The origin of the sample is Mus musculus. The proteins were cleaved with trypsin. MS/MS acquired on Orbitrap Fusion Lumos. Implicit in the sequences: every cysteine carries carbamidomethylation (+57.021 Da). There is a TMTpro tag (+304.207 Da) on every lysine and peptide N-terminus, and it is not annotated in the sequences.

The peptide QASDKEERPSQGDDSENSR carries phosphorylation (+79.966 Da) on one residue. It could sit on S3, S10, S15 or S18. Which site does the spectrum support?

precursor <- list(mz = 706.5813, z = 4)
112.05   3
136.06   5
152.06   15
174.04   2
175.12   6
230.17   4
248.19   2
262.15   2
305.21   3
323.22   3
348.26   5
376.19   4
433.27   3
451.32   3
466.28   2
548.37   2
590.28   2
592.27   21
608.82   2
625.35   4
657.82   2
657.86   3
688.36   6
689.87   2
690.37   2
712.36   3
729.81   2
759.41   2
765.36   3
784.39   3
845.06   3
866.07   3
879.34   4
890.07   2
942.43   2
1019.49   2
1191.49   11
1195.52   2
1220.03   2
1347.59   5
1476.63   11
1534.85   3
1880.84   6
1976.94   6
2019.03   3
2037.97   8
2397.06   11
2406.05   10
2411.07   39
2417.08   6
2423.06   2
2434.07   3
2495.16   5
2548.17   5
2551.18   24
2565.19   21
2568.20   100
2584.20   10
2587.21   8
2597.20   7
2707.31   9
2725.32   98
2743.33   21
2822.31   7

The fragment evidence, y_11 at 1191.49, y_13 at 1476.63 and y_15 at 2037.97, agrees with S3 but not with S10. ion(s): y_5 at 592.27, y_11 at 1191.49 and y_13 at 1476.63 | fits: S3 | does not fit: S15. y_5 at 592.27, y_11 at 1191.49 and y_13 at 1476.63: consistent with S3, not with S18. The location is S3: QAS[+79.9663]DKEERPSQGDDSENSR.

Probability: 0.99
Fragment ions:
175.12  y_1
262.15  y_2
305.21  intact tag
376.19  y_3
433.27  b_1
592.27  y_5
625.35  b_6-H3PO4(2+)
688.36  b_4-H3PO4
689.87  b_7-H3PO4(2+)
729.81  y_13-H2O(2+)
879.34  y_8
1019.49  y_15(2+)
1191.49  y_11
1347.59  y_12
1476.63  y_13
1534.85  b_8-H3PO4
2019.03  b_13-H3PO4
2037.97  y_15